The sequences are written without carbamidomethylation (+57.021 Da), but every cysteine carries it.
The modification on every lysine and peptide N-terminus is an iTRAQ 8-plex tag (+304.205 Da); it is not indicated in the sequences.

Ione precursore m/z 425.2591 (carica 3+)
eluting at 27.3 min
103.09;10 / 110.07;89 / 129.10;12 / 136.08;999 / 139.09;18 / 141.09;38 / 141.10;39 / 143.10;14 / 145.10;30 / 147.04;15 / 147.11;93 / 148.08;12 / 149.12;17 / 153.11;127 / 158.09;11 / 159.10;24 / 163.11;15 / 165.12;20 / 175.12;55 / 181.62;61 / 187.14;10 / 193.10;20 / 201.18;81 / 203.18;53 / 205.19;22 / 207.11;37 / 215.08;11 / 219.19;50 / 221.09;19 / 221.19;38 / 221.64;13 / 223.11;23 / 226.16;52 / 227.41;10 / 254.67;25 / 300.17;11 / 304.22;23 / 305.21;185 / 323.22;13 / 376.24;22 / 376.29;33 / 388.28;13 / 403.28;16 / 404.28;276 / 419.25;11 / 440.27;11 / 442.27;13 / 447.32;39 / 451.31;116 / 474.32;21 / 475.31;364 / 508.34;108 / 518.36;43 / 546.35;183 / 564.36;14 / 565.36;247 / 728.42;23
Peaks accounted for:
451.31 y1
226.16 y1^2+
508.34 y2
254.67 y2^2+
565.36 y3
728.42 y4
404.28 b1
475.31 b2
546.35 b3
376.29 a1
447.32 a2
518.36 a3
419.25 precursor-H2O^3+
193.10 int YG-CO
221.09 int YG
136.08 imm. Y
305.21 intact tag
Proposed peptides:
1) VAAYGGK | 0.99
Modifications: only the fixed ones | Elemental formula: C44[13C]14H96N14[15N]2O15 | Explained intensity: 69% | Stretches of unproven order: none

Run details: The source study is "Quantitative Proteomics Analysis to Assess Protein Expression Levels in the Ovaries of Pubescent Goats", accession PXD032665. Organism of origin: Capra hircus. Cleaved with trypsin. Analysis was carried out on Q Exactive HF.